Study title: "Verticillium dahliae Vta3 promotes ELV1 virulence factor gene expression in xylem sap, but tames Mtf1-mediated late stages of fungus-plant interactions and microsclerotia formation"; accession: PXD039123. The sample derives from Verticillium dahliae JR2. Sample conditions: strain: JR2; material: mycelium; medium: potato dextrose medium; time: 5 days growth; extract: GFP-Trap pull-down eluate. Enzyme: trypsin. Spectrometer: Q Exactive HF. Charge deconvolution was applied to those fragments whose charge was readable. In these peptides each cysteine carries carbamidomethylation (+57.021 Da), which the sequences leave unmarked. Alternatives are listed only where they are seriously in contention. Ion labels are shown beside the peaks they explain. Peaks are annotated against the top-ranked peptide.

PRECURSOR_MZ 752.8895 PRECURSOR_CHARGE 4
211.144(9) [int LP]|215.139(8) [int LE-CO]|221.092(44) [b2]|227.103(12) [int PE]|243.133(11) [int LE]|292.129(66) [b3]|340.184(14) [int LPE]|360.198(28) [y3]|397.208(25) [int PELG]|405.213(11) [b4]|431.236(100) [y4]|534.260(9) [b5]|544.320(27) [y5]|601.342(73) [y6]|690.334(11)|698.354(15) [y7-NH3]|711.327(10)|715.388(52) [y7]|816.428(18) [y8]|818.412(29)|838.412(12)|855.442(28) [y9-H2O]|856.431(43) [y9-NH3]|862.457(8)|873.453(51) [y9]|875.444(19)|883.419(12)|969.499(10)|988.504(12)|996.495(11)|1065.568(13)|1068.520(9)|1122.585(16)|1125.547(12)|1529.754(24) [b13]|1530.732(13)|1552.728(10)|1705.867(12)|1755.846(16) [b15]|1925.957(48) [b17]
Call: GYALELYQGHFHLPELGPIGTNGLANAR, probability 99%
Modified residues: none
Elemental formula: C137H206N38O39
Precursor mass error: -0.5 ppm
Intensity explained: 77%
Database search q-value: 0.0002
Stretches of unproven order: G1-Y2, L6-L13, P14-E15, L16-G17, P18-I19, N26-R28